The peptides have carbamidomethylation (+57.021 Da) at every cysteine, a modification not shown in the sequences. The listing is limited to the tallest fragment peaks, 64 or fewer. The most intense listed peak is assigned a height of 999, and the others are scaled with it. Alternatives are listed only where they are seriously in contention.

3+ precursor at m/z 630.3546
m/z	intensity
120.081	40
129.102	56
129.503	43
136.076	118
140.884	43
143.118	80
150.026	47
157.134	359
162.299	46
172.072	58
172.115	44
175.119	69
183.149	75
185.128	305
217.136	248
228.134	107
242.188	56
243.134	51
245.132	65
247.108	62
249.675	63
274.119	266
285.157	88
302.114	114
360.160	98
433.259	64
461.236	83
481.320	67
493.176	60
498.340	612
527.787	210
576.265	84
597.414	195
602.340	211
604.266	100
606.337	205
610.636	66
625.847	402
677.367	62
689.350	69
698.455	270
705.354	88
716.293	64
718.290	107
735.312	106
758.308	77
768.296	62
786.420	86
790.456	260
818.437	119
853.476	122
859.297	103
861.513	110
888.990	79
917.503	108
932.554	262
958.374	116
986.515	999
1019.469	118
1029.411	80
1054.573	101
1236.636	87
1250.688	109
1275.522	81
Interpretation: LALNLQHIPSLLDNAEK
How sure: 0.90
Close rivals: none in contention
Elemental formula: C84H141N23O26 | Theoretical neutral mass: 1888.0418 Da | Share of listed intensity explained: 25% | Cleavages seen: 6 of 16 | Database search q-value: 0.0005 | Protein's organism: Trichoplusia ni | Neutral mass: 1888.042 Da | Order not shown by the fragments: L1-A2, L3-H7, P9-L11, N14-K17
Peak identities:
120.081	40	?
129.102	56	y1-H2O
129.503	43	?
136.076	118	?
140.884	43	?
143.118	80	?
150.026	47	?
157.134	359	a2
162.299	46	?
172.072	58	?
172.115	44	?
175.119	69	?
183.149	75	?
185.128	305	b2
217.136	248	?
228.134	107	?
242.188	56	?
243.134	51	?
245.132	65	?
247.108	62	?
249.675	63	?
274.119	266	?
285.157	88	?
302.114	114	?
360.160	98	?
433.259	64	?
461.236	83	y4
481.320	67	?
493.176	60	?
498.340	612	?
527.787	210	?
576.265	84	y5
597.414	195	?
602.340	211	?
604.266	100	?
606.337	205	?
610.636	66	?
625.847	402	?
677.367	62	?
689.350	69	y6
698.455	270	?
705.354	88	?
716.293	64	?
718.290	107	?
735.312	106	?
758.308	77	?
768.296	62	?
786.420	86	?
790.456	260	b7
818.437	119	?
853.476	122	?
859.297	103	?
861.513	110	?
888.990	79	?
917.503	108	?
932.554	262	?
958.374	116	?
986.515	999	y9
1019.469	118	?
1029.411	80	?
1054.573	101	?
1236.636	87	?
1250.688	109	?
1275.522	81	?

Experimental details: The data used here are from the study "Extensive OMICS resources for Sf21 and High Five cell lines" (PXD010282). Species listed for the study: Spodoptera frugiperda and Trichoplusia ni. Digested with trypsin. The peak lists were processed by MaxQuant, which moves fragments of known charge to their 1+ m/z.